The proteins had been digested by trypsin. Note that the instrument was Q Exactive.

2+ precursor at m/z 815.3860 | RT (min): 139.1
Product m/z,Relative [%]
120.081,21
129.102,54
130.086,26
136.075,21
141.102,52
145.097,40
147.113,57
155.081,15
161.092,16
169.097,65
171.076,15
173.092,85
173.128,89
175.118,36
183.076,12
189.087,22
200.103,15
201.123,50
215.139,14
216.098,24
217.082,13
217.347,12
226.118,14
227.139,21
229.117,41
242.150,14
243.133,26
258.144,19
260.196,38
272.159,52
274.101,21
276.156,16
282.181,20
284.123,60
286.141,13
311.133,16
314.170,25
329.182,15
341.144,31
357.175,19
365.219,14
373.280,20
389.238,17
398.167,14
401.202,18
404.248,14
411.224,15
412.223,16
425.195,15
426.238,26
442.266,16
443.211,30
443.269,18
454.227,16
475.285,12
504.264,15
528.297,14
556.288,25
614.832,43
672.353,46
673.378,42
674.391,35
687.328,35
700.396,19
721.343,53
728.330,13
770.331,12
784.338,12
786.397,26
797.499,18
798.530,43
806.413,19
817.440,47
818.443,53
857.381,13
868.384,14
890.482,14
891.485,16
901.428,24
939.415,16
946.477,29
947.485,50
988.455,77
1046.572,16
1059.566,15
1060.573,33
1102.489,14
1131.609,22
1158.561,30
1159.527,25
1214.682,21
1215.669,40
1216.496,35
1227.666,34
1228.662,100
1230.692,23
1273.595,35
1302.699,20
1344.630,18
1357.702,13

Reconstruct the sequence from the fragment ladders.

For the precursor at m/z 815.3860 in charge state 2+, the neutral mass is 1628.757 Da.

We read the y series from the C-terminus, starting from water plus a proton (19.018):
y1 147.113: +128.095 = K
y2 276.156: +129.043 = E
y3 389.238: +113.082 = L/I
y4 504.264: +115.026 = D
y6 672.353: +168.089 = possibly A + P (order not shown)
y7 786.397: +114.044 = N
y8 901.428: +115.031 = D
y9 988.455: +87.027 = S
y11 1158.561: +170.106 = possibly A + V, or G + L/I (order not shown)
y12 1273.595: +115.034 = D
y13 1344.630: +71.035 = A
Delta mass, final y ion to intact peptide (MH+): 285.13 = possibly E + R, or V + W (order not shown)

b ladder, starting at 1.007 for a proton, read from the N-terminus:
b2 189.087: +188.080 = possibly G + M, or S + T (order not shown)
b3 286.141: +97.054 = P
b4 357.175: +71.034 = A

Reading, N- to C-terminus: [188.080]PAD[170.106]SDN[168.089]DLEK (unresolved stretches are given as masses). L is written for L/I.

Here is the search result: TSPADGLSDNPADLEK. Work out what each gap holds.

TS weighs 188.080, for the gap of 188.080.
GL weighs 170.106, for the gap of 170.106.
PA weighs 168.090, for the gap of 168.089.
Calculated mass 1628.753 Da; observed 1628.757 Da.

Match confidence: confident, 99%
Peak assignments: y9 (988.455); y1 (147.113); y1-H2O (129.102); y14^2+ (721.343); y6 (672.353); y12 (1273.595); y11 (1158.561); y1-NH3 (130.086); y7 (786.397); y8 (901.428); b2 (189.087); b4 (357.175); a3 (258.144); y13 (1344.630); y3 (389.238); a2 (161.092); y2 (276.156); b2-H2O (171.076); a4 (329.182); y4 (504.264); b3 (286.141)
Probable co-eluting peptide: TAVEPALEGSPTAGSLK (2+), giving b2 (173.092); y2 (260.196); b3 (272.159); b4 (401.202); y4 (404.248); y5 (475.285); y9 (817.440); y10 (946.477); y11 (1059.566)